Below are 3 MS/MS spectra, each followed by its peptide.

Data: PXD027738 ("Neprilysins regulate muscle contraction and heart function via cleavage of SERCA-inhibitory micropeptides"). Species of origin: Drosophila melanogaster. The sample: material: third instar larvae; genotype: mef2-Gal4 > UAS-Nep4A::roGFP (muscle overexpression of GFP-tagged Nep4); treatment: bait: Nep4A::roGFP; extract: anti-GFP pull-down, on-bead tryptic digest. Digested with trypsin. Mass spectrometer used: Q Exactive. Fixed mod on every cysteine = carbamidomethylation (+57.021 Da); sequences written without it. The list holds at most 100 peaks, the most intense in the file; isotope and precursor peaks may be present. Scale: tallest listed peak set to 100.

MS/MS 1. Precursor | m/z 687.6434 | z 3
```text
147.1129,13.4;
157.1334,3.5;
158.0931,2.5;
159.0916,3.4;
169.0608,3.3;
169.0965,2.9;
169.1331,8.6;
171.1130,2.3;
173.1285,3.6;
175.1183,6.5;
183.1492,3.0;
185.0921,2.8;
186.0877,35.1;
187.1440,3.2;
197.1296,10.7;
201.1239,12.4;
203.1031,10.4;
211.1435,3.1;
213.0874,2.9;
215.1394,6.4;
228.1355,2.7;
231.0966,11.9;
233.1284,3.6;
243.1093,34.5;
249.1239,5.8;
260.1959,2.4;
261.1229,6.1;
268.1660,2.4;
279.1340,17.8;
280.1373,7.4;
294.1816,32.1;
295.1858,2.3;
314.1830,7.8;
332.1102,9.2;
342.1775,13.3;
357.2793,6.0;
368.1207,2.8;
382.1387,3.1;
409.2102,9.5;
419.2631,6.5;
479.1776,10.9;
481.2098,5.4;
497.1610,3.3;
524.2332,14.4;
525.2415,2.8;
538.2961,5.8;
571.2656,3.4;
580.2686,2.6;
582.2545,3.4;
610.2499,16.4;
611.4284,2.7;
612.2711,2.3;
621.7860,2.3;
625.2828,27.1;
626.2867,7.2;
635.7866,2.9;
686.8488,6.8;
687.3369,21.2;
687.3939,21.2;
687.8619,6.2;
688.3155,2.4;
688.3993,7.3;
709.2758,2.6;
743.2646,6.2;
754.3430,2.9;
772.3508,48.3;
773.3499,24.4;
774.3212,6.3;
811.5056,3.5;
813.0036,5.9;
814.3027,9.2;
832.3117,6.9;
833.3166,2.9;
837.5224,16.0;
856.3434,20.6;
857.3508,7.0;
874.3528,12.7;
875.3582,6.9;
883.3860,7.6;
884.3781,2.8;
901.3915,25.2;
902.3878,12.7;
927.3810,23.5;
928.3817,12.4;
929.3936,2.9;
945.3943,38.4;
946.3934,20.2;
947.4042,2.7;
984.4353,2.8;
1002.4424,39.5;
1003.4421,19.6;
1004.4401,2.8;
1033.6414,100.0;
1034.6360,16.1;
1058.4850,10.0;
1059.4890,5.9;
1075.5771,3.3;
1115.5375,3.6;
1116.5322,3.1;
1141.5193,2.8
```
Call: IDDHEYTALTEFTDDFK picked at isotope +1
Confidence: 0.99
Other possibilities: none found
Fragment assignments: y6+ 772.3508, y8+ 1002.4424, b8+ 945.3943, y2+ 294.1816, y5+ 625.2828, y7+ 901.3915, y6+ 13C 773.3499, b8-H2O+ 927.3810, b7-H2O+ 856.3434, b8+ 13C 946.3934, y8+ 13C 1003.4421, b5+ 610.2499, y4+ 524.2332, y1+ 147.1129, b7+ 874.3528, y7+ 13C 902.3878, b8-H2O+ 13C 928.3817, a2+ 201.1239, internal-TE 231.0966, internal-FTDD 479.1776, internal-LT-H2O 197.1296, internal-TE-CO 203.1031, b9+ 1058.4850, y3+ 409.2102, internal-TDD 332.1102, y7-H2O+ 883.3860, y5+ 13C 626.2867, b7-H2O+ 13C 857.3508, b7+ 13C 875.3582, internal-LT 215.1394, b9+ 13C 1059.4890, internal-FT 249.1239, b4+ 481.2098, y9+ 1115.5375, a5+ 582.2545, b10-H2O++ 571.2656, internal-DDHE 497.1610, internal-LT-CO 187.1440, internal-DHE 382.1387, y9+ 13C 1116.5322, b11-H2O++ 635.7866, y6-H2O+ 754.3430, internal-TE-H2O 213.0874, y7-NH3+ 884.3781, b10-H2O+ 1141.5193, y4+ 13C 525.2415, y8+ 13C2 1004.4401, internal-DDH 368.1207, y8-H2O+ 984.4353, b8+ 13C2 947.4042, b10++ 580.2686, y2+ 13C 295.1858

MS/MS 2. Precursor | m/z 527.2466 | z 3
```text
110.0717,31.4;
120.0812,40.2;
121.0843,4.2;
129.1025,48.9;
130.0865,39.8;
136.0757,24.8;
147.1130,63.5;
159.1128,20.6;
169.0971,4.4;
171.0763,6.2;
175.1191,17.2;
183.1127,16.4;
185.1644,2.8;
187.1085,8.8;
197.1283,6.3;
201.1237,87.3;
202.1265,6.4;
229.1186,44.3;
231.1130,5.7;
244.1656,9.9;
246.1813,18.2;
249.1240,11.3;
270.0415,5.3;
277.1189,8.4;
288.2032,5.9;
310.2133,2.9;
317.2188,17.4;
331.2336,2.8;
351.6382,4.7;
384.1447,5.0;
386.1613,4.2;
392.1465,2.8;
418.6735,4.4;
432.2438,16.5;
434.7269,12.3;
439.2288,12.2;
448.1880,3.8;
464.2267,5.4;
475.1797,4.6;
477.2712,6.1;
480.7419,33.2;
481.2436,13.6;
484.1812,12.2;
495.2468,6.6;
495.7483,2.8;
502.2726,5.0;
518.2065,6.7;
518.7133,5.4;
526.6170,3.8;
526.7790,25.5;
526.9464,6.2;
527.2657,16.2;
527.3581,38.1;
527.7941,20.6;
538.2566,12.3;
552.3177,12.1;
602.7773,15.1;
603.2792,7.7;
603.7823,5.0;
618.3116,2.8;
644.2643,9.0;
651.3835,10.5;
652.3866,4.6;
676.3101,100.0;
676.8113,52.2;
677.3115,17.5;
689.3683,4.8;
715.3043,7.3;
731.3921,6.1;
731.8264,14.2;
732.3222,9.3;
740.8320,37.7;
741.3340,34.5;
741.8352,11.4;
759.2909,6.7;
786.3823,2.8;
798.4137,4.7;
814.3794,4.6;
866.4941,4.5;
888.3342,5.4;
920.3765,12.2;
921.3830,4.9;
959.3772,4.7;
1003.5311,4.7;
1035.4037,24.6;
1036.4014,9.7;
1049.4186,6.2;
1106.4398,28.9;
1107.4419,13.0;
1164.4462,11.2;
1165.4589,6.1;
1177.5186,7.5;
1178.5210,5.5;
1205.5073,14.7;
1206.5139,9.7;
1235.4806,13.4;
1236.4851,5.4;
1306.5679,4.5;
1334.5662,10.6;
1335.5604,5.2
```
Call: VEFEDARDADDAVK
Confidence: 0.99
Other possibilities: none found
Fragment assignments: y12++ 676.3101, a2+ 201.1237, y1+ 147.1130, y12++ 13C 676.8113, y1-H2O+ 129.1025, b2+ 229.1186, F immonium 120.0812, y1-NH3+ 130.0865, y13++ 740.8320, y13++ 13C 741.3340, y9++ 480.7419, y3++ 159.1128, y2+ 246.1813, y12++ 13C2 677.3115, y3+ 317.2188, y4+ 432.2438, y11++ 602.7773, y13-H2O++ 731.8264, y9++ 13C 481.2436, y10++ 538.2566, y13++ 13C2 741.8352, internal-EF-CO 249.1240, y13-H2O++ 13C 732.3222, internal-EF 277.1189, y11++ 13C 603.2792, a2+ 13C 202.1265, y11++ 13C2 603.7823, F immonium 13C 121.0843, internal-FED 392.1465, y6+ 618.3116

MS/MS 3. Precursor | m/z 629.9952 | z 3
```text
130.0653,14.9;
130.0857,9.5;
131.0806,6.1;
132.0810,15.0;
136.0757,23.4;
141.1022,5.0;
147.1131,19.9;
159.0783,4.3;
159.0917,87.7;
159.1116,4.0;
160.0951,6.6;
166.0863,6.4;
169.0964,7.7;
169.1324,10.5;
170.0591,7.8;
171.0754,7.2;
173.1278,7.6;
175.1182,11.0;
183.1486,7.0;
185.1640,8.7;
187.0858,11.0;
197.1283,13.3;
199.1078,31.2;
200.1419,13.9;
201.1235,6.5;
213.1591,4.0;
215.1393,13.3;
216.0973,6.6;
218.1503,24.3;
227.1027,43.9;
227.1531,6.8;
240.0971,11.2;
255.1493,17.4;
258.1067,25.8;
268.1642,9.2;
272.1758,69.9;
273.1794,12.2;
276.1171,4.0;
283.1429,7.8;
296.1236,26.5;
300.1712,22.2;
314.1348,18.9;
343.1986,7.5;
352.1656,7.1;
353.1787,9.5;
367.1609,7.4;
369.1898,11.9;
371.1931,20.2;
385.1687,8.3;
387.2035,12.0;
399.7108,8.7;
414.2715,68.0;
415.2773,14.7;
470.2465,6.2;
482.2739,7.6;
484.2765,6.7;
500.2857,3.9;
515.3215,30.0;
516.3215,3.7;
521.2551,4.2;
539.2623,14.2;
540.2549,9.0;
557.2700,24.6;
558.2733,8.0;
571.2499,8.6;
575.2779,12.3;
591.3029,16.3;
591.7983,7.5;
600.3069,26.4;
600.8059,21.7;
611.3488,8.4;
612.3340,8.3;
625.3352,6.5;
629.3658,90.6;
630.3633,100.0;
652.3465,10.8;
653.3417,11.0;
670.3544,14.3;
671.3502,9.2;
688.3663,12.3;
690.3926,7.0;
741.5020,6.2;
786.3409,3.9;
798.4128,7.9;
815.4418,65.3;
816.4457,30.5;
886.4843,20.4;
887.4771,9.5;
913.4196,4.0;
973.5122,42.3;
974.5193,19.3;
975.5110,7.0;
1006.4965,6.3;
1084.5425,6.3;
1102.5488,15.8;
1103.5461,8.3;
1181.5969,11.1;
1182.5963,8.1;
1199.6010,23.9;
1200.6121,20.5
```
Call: WISTSIPESAWNTPVAK picked at isotope +1
Confidence: 0.99
Other possibilities: none found
Fragment assignments: W immonium 159.0917, a2+ 272.1758, y4+ 414.2715, y7+ 815.4418, internal-PE 227.1027, y9+ 973.5122, internal-TP 199.1078, y7+ 13C 816.4457, y5+ 515.3215, internal-PES-H2O 296.1236, y11++ 600.3069, internal-STS-H2O 258.1067, b5-H2O+ 557.2700, y2+ 218.1503, y11+ 1199.6010, b2+ 300.1712, y11++ 13C 600.8059, y11+ 13C 1200.6121, y8+ 886.4843, y1+ 147.1131, y9+ 13C 974.5193, internal-PES 314.1348, y11-H2O++ 591.3029, y10+ 1102.5488, y4+ 13C 415.2773, b6-H2O+ 670.3544, internal-PV 197.1283, b6+ 688.3663, b5+ 575.2779, a2+ 13C 273.1794, b3+ 387.2035, b3-H2O+ 369.1898, y11-H2O+ 1181.5969, internal-PV-CO 169.1324, y1-NH3+ 130.0857, internal-PVA 268.1642, y7-NH3++ 399.7108, internal-PESAW 571.2499, y6-H2O+ 611.3488, y6-NH3+ 612.3340, y10+ 13C 1103.5461, y11-H2O+ 13C 1182.5963, b5-H2O+ 13C 558.2733, y7-NH3+ 798.4128, W immonium 13C 160.0951, internal-NT 216.0973, y2-NH3+ 201.1235, y10-H2O+ 1084.5425, internal-SA-CO 131.0806, internal-SA 159.0783, internal-STS 276.1171, y3++ 159.1116, y5+ 13C 516.3215